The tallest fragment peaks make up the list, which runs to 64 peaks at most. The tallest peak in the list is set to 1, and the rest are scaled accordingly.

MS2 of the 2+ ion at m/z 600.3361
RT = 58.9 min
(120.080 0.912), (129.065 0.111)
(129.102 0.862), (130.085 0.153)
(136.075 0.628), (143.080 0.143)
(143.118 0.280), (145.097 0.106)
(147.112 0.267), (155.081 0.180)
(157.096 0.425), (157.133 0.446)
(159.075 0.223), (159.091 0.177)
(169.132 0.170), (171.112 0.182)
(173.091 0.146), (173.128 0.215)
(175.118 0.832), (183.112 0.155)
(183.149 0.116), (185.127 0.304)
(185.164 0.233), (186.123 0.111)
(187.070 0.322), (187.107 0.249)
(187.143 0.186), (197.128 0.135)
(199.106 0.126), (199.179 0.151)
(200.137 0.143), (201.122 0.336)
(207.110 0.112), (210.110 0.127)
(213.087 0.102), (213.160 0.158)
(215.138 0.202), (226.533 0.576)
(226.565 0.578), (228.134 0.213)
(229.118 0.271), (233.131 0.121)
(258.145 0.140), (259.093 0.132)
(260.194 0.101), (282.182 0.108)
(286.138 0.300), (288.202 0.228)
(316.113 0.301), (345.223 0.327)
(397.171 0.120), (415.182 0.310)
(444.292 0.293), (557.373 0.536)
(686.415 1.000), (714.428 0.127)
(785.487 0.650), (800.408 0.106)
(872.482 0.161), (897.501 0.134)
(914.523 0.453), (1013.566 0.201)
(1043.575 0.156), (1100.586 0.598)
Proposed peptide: VGEEVEIVGIR
Match confidence: 99%
Modifications: none
Chemical formula: C52H90N14O18
Theoretical neutral mass: 1198.6558 Da
Intensity explained: 55%
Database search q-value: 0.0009
Identified fragments: 175.12 -> y1+; 288.20 -> y2+; 345.22 -> y3+; 444.29 -> y4+; 557.37 -> y5+; 686.42 -> y6+; 785.49 -> y7+; 914.52 -> y8+; 1043.58 -> y9+; 1100.59 -> y10+; 157.10 -> b2+; 286.14 -> b3+; 415.18 -> b4+; 897.50 -> y8-NH3+; 397.17 -> b4-H2O+; 129.10 -> a2+; 258.15 -> a3+; 143.12 -> int. GI-CO; 159.08 -> int. GE-CO; 171.11 -> int. GI; 185.16 -> int. IV-CO; 187.07 -> int. GE; 201.12 -> int. EV-CO; 213.16 -> int. IV; 229.12 -> int. EV; 259.09 -> int. EE; 316.11 -> int. GEE

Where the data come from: Sample conditions: material: tomb wall material. Enzyme used for proteolysis: trypsin. The measurements used Orbitrap Exploris 480 as the mass spectrometer and HCD for fragmentation.